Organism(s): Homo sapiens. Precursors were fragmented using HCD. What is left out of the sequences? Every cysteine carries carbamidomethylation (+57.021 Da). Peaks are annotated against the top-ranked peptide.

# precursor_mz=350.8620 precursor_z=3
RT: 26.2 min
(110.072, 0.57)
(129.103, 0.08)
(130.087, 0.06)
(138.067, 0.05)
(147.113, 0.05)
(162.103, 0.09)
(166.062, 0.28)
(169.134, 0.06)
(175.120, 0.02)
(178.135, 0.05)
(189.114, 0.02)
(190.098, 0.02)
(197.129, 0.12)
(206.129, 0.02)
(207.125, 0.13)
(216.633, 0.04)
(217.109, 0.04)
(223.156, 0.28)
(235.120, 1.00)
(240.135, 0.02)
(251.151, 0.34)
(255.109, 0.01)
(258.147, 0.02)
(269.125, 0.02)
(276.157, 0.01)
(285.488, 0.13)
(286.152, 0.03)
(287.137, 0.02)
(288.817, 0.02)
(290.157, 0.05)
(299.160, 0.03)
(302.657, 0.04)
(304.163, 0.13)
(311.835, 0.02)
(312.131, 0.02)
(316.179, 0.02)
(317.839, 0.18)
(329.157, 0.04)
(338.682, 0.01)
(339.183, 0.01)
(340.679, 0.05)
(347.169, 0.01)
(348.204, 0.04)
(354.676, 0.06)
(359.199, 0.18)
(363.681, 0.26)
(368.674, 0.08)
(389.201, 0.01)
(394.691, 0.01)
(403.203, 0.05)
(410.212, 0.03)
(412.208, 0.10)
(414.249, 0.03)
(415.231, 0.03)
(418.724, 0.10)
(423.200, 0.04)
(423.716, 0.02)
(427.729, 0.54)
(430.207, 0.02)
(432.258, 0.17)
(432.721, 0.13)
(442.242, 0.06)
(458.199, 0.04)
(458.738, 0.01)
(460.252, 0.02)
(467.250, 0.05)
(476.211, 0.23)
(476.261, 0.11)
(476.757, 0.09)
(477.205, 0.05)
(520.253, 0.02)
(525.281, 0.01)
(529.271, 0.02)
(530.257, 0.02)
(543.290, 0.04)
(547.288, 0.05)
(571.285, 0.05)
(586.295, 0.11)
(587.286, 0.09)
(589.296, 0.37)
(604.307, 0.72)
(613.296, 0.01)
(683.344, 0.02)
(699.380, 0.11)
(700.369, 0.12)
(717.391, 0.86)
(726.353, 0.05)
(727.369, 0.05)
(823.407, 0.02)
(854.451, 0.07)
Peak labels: 110.072 [Imm-H]; 129.103 [y1-18]; 130.087 [y1-17]; 147.113 [y1]; 169.134 [a2]; 197.129 [b2]; 207.125 [int. PH-28]; 216.633 [y3^2+]; 223.156 [int. HL-28]; 235.120 [int. PH]; 251.151 [int. HL]; 258.147 [y2-18]; 276.157 [y2]; 285.488 [y7^3+]; 286.152 [int. RE]; 302.657 [y5^2+]; 316.179 [b3-18]; 317.839 [y8^3+]; 329.157 [int. GDR]; 348.204 [int. PHL]; 359.199 [y6^2+]; 414.249 [y3-18]; 415.231 [y3-17]; 418.724 [y7-18^2+]; 423.200 [int. HLGD]; 427.729 [y7^2+]; 432.258 [y3]; 442.242 [int. LGDR]; 458.199 [int. GDRE]; 467.250 [y8-18^2+]; 476.261 [y8^2+]; 520.253 [int. PHLGD]; 529.271 [y4-18]; 530.257 [y4-17]; 547.288 [y4]; 586.295 [y5-18]; 587.286 [y5-17]; 604.307 [y5]; 699.380 [y6-18]; 700.369 [y6-17]; 717.391 [y6]; 854.451 [y7]
Candidate: VPHLGDREK (near certain, 99%)
Mods: none; Monoisotopic mass: 1049.5618 Da; Precursor error: +2.3 ppm; Matched intensity: 71%; Backbone bonds with an ion: 8 of 8; Protein: Tumor necrosis factor receptor superfamily member 1A (TNFRSF1A, P19438); Residues: 31-39; Neutral mass: 1049.564 Da; Order taken from the database: none